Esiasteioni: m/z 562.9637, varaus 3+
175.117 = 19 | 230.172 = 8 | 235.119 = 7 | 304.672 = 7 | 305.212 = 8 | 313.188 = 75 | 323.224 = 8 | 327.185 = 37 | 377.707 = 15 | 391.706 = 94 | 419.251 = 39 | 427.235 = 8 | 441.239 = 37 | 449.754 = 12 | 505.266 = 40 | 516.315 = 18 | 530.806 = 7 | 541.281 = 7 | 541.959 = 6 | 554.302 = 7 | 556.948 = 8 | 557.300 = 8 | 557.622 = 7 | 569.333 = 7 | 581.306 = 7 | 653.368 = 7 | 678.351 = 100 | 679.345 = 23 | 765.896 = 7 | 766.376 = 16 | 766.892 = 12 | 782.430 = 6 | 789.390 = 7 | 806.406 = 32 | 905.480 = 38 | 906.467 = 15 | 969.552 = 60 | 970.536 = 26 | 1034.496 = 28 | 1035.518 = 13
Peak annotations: y_1 175.117, int(PH) 235.119, whole tag 305.212, b_3^2 327.185, b_4^2 391.706, b_1 419.251, b_5^2 441.239, b_6^2 505.266, b_2 516.315, p-H2O^3 556.948, y_5 581.306, b_3 653.368, y_6 678.351, y_7-NH3 789.390, y_7 806.406, y_8 905.480
Proposed peptide: [TMTpro]-NPHEVQPAYATR
Estimated confidence: high
PTMs: a TMTpro tag on the N-terminus | Formula: C68[13C]7H116N20[15N]2O22 | Calculated mass: 1685.8810 Da | Precursor error: -6.9 ppm | Intensity explained: 56% | Bond coverage: 8 of 11 | Observed mass: 1685.869 Da | Residues whose order the peaks leave open: A8-T11

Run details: The study covers Homo sapiens and Bos taurus. Enzyme used for proteolysis: trypsin. Instrument: Orbitrap Ascend, HCD.